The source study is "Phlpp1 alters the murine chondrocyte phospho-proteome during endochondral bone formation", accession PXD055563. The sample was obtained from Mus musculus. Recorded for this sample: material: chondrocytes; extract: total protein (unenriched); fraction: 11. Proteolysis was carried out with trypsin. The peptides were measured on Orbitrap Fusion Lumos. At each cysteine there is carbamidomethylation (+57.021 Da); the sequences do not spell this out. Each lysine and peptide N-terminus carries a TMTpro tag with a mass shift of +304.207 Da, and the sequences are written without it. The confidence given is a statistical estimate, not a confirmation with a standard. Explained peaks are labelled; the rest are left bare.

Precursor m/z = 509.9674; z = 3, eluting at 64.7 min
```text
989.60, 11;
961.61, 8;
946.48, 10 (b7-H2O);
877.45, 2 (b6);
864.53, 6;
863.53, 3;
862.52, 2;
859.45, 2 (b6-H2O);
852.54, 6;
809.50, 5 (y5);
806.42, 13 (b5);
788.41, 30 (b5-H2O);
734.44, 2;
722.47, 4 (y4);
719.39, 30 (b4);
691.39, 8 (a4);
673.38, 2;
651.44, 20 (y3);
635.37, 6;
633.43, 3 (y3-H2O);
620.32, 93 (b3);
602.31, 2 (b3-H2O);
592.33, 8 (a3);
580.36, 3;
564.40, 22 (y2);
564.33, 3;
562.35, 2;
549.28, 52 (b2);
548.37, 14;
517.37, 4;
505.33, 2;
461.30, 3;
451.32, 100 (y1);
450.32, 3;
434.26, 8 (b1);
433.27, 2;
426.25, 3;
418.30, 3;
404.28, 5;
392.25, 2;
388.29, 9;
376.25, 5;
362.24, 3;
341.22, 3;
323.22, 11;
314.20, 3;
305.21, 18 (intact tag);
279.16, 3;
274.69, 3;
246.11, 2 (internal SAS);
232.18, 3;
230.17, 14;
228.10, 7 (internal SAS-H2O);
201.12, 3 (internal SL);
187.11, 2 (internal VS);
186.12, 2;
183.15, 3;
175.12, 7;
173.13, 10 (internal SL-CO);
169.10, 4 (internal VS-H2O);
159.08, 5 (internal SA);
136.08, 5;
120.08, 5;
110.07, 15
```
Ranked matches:
#1 EDAVSASLK, probability 99%
Mods: only the fixed ones
Mass error: +0.2 ppm
Matched intensity: 71%
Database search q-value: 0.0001
Protein: Lumican (Lum, P51885)
Location: 173-181
Protein's organism: Mus musculus
Order not fixed by the main ion series: none